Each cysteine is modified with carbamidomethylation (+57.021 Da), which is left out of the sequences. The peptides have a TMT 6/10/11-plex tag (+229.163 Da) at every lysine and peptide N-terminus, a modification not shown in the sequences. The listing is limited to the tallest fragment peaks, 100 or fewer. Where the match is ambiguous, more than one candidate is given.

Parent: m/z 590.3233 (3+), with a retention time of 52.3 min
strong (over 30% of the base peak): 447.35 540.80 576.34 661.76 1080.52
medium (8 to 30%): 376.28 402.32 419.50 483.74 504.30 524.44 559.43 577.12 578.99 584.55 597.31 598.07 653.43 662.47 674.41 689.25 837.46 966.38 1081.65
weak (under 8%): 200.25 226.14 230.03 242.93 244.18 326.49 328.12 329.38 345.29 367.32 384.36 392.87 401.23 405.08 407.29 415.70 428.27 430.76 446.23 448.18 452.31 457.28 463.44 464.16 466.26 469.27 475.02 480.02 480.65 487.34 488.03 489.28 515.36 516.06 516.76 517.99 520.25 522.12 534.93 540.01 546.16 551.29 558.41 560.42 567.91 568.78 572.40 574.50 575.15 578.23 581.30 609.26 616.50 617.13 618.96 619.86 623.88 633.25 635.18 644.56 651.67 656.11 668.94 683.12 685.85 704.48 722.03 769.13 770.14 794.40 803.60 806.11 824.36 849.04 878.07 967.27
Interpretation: VVMDYENLEKA - very strong
PTMs: only the fixed ones; Chemical formula: C73[13C]8H131N15[15N]2O24S; Precursor error: -0.1 ppm; Matched intensity: 60%; Bond coverage: 9 of 10; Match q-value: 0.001; Specificity: one end was not made by the enzyme; Order not shown by the fragments: K10-A11
Assignments: b1 = 329.38; y5²⁺ = 402.32; b5²⁺ = 419.50; b2 = 428.27; y2 = 447.35; y2 isotope = 448.18; b6²⁺ = 483.74; b7²⁺ = 540.80; b3 = 559.43; b3 isotope = 560.42; y3 = 576.34; precursor-H2O³⁺ = 584.55; b9²⁺ = 661.76; b4 = 674.41; y5 = 803.60; b5 = 837.46; b6 = 966.38; b6 isotope = 967.27; b7 = 1080.52; b7 isotope = 1081.65

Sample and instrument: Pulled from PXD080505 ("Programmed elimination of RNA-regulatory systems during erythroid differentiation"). The study covers Homo sapiens and Mus musculus. Sample conditions: material: sorted blood reticulocytes; method: TMT multiplexed, SPS-MS3 with FAIMS; fraction: BPRP fraction 03. The protease here was trypsin. Peptides were fragmented with CID. The fragment scans are low resolution (about ±0.5 m/z).